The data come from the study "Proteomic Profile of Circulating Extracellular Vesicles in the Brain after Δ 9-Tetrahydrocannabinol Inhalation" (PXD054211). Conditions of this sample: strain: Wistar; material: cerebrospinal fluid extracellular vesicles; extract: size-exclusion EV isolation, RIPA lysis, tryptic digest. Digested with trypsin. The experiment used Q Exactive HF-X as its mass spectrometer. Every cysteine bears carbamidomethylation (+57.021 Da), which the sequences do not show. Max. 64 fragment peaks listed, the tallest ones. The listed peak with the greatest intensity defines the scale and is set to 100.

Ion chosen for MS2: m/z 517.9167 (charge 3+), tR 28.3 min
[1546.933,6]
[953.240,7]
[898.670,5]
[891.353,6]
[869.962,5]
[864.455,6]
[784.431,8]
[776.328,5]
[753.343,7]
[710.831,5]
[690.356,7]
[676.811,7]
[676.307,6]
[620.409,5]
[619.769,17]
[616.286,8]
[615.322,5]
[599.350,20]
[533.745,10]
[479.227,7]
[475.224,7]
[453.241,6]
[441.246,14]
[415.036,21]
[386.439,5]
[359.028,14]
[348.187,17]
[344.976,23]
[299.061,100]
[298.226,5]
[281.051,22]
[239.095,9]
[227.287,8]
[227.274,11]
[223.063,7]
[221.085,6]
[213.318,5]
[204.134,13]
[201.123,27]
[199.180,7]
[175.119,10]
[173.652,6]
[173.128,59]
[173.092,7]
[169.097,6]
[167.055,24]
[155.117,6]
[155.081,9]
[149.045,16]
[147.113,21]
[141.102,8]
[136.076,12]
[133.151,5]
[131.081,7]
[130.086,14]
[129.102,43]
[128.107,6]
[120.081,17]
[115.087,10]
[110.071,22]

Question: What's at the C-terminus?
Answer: It is lysine (K).

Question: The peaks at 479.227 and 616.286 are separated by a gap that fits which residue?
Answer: With a residue mass of 137.059, histidine (H) matches the gap of 137.059.

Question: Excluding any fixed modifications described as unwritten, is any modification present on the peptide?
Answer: No, nothing to report.

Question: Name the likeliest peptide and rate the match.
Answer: LSIGDGQQHHMGGSK
Assignment confidence: almost certain

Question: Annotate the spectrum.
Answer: 173.128 = a2, 129.102 = y1-H2O, 201.123 = b2, 110.071 = imm. H, 147.113 = y1, 348.187 = y4, 619.769 = y12++, 130.086 = y1-NH3, 533.745 = y10++, 616.286 = y6, 479.227 = y5, 753.343 = y7, 676.811 = y13++ isotope, 676.307 = y13++